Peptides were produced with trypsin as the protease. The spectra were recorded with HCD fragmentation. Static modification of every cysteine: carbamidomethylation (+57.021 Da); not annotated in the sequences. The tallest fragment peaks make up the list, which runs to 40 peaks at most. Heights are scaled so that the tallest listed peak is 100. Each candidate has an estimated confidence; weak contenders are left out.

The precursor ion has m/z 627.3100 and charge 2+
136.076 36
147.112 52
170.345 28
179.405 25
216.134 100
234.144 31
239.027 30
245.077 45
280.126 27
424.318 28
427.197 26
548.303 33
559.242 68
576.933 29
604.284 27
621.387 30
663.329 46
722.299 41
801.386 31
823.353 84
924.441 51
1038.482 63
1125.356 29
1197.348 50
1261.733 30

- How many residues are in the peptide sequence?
  11 amino acid residues.

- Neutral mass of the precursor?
  By the relation M = (m/z − 1.00728) × 2, M is 1252.605 Da.

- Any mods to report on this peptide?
  None to report.

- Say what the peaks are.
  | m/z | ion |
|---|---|
| 216.134 | b2+ |
| 1038.482 | y9+ |
| 147.112 | y1+ |
| 924.441 | y8+ |
| 663.329 | y6+ |
| 548.303 | y5+ |
| 234.144 | y2+ |
| 801.386 | b7-H2O+ |

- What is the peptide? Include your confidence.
  * SKNNFDISNSK (confident)

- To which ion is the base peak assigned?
  m/z 216.134: b2+, the first 2 residues (SK), charge 1+.

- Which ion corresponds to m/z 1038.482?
  The peak at m/z 1038.482 comes from y9+, that is, the last 9 residues (NNFDISNSK), charge 1+.